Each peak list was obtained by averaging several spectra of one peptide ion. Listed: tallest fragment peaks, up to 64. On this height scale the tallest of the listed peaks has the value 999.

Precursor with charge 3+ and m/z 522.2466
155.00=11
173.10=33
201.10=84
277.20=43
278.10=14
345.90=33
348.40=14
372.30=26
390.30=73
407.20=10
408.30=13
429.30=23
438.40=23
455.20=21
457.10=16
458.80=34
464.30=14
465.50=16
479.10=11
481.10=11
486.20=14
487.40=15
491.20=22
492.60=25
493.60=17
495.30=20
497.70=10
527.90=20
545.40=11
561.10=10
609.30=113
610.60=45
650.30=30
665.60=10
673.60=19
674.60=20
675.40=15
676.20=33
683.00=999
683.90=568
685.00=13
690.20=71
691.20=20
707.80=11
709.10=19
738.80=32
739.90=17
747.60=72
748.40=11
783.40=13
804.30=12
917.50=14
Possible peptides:
* AEFYHLNPEWMK, probability 99%
Mods: none; Intensity explained: 53%; Backbone bonds with an ion: 5 of 11; Order not fixed by the main ion series: H5-N7, P8-K12
Fragment annotation: a2 173.10, b2 201.10, y5^2 345.90, b6-H2O^2 372.30, b7-H2O^2 429.30, b7^2 438.40, y8^2 527.90, y9^2 609.30, y10^2 683.00, y5 690.20, y5 isotope 691.20, y11^2 747.60

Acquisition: This sample is of Schizosaccharomyces pombe origin. Spectra were acquired by CID fragmentation. Expect fragment mass errors of up to 0.5 m/z.